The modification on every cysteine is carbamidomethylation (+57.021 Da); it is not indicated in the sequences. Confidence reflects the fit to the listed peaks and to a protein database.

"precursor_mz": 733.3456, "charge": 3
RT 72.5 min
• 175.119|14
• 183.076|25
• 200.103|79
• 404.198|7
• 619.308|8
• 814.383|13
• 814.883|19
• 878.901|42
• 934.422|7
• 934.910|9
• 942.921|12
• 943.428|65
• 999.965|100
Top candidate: AQIEETSSDYDREKLQ(+0.98)ER
Est. probability: 80%
Peak identities: y1 175.12, y9++ 619.31, y13++ 814.38, y14++ 878.90, y15++ 943.43, y16++ 999.97, b2 200.10, y15-H2O++ 934.42, y15-NH3++ 934.91, b2-NH3 183.08, y13++ isotope 814.88

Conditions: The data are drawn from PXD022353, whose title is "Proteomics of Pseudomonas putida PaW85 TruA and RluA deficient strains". This one is from Pseudomonas putida KT2440. Conditions of this sample: strain: PaW85 (KT2440 isogenic); material: whole cells; genotype: wild type; medium: M9 glucose + casamino acids; time: mid-log phase. Digestion of the proteins employed trypsin. Tandem mass spectra were obtained on LTQ Orbitrap XL.